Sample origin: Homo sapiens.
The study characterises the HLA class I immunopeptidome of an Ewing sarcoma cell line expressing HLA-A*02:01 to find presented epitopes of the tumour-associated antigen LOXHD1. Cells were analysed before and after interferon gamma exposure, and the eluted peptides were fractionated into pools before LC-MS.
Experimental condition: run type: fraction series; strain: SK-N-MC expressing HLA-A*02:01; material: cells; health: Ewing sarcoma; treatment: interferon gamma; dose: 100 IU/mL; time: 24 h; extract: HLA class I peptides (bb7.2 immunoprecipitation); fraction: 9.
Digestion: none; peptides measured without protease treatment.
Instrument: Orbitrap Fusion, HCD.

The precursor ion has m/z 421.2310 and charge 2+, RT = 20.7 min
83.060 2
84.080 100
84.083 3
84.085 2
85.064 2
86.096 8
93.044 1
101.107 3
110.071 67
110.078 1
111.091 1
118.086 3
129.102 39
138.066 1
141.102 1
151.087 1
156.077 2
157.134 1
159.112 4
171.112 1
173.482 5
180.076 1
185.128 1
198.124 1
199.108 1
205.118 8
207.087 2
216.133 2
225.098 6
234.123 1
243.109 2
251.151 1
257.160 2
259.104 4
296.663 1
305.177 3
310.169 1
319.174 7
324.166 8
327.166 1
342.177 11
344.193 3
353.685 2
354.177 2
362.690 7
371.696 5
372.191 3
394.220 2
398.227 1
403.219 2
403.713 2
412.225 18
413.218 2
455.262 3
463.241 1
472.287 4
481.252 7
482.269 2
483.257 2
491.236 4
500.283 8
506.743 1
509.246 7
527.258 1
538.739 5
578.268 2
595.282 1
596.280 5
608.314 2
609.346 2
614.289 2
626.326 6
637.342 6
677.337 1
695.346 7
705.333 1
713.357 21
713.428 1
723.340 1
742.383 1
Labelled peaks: Imm-K-NH3 = 84.08, Imm-L/I = 86.10, a1 = 101.11, Imm-H = 110.07, y1 = 118.09, int(GL) = 171.11, b2-H2O = 198.12, b2-NH3 = 199.11, y2 = 205.12, int(HS-H2O) = 207.09, b2 = 216.13, int(HS) = 225.10, int(LH) = 251.15, int(SGGG) = 259.10, b7-H2O(2+) = 310.17, b7(2+) = 319.17, y3-H2O = 324.17, y3 = 342.18, b8-H2O(2+) = 353.69, b8-NH3(2+) = 354.18, b8(2+) = 362.69, parent-H2O(2+) = 412.23, y4 = 455.26, a6 = 472.29, b6-H2O = 482.27, b6-NH3 = 483.26, b6 = 500.28, y7-H2O = 608.31, a7 = 609.35, y7 = 626.33, b7 = 637.34, y8-H2O = 695.35, y8 = 713.36
Peptide call: KSGGGLHSV
Confidence: 99%
Calculated monoisotopic mass: 840.4454 Da
Precursor mass error: +2.5 ppm
Organism: Homo sapiens
Residues whose order the peaks leave open: none